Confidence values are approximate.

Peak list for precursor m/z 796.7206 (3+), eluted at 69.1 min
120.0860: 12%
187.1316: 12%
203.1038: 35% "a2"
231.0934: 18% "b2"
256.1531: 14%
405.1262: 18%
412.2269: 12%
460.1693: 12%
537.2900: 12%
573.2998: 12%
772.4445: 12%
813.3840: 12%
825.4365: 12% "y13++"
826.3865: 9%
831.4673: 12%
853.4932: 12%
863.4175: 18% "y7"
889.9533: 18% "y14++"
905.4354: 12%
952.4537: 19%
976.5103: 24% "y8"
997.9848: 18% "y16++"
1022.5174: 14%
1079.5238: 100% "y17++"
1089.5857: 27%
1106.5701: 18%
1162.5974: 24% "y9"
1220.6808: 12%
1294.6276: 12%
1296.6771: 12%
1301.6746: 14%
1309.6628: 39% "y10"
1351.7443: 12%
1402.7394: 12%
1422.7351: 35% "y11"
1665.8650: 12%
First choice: TEYSEENLLFWLAC[Carbamidomethyl]EDLKK
Probability: 0.99
Modified residues: carbamidomethylation on C14
Precursor error: +1.9 ppm
Bond coverage: 9 of 18
Protein's organism: Mus musculus
Measured neutral mass: 2387.140 Da

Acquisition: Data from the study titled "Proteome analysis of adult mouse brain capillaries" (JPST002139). The biological source of the sample is Mus musculus. The sample: time: adult. Protein digestion was performed with trypsin. Note that the instrument was TripleTOF 5600.